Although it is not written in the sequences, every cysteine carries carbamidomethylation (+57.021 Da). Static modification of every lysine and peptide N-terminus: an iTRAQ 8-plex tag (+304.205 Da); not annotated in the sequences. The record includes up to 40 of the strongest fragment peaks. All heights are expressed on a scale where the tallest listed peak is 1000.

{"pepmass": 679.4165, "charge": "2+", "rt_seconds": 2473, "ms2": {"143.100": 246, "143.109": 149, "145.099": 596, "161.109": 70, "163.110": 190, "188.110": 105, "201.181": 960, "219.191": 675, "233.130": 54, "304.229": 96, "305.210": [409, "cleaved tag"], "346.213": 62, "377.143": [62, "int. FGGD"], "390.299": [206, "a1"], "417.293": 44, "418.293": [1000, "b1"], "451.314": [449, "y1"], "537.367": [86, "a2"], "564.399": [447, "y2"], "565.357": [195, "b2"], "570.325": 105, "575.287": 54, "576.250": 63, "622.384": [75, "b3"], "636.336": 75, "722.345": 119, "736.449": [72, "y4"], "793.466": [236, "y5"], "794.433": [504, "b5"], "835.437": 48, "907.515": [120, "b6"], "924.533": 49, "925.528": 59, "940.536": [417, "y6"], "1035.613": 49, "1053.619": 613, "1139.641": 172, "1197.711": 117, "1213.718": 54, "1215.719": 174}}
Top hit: IFGGDIK (strong, 90%)
PTMs: only the fixed ones; Theoretical neutral mass: 1356.8227 Da; Precursor error: -3.1 ppm; Matched intensity: 46%; Cleavages seen: 5 of 6; Measured neutral mass: 1356.818 Da

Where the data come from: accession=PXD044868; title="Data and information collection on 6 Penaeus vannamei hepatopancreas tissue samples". The sample was taken from Penaeus vannamei. Digestion of the proteins employed trypsin. Mass spectrometer: Q Exactive HF.